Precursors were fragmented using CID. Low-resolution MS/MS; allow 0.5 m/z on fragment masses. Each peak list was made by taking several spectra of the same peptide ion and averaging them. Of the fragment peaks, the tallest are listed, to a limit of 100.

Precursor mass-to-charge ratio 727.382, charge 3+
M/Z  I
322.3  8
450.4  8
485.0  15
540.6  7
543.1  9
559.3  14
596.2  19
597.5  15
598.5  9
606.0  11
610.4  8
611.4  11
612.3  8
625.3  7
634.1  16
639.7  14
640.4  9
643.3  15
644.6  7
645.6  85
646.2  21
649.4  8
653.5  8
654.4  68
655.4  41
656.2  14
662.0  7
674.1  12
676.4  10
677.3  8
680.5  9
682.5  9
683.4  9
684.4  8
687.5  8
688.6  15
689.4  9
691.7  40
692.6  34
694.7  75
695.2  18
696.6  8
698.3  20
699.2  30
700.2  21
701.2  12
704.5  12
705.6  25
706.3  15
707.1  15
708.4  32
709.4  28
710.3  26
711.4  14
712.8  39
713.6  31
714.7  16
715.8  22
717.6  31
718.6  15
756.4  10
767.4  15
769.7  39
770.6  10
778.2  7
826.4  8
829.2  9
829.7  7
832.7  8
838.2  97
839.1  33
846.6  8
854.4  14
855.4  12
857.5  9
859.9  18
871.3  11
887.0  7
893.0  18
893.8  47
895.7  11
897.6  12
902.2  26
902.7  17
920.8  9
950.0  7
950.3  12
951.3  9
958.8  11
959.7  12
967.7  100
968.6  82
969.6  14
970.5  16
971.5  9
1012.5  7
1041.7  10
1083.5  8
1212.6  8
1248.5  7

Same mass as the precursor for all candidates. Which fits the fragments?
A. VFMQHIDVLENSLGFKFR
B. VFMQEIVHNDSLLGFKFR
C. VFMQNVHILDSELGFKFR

Answer: A

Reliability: firm, 99%
Peaks accounted for:
450.4	y3
597.5	y4
606.0	y10²⁺
625.3	b5-H2O
643.3	b5
645.6	y16³⁺
654.4	y5
694.7	y17³⁺
712.8	y12²⁺
756.4	b6
767.4	y6
769.7	y13²⁺
838.2	y14²⁺
854.4	y7
871.3	b7
902.2	y15²⁺
967.7	y16²⁺
970.5	b8
971.5	b8 iso1
1083.5	b9
1212.6	b10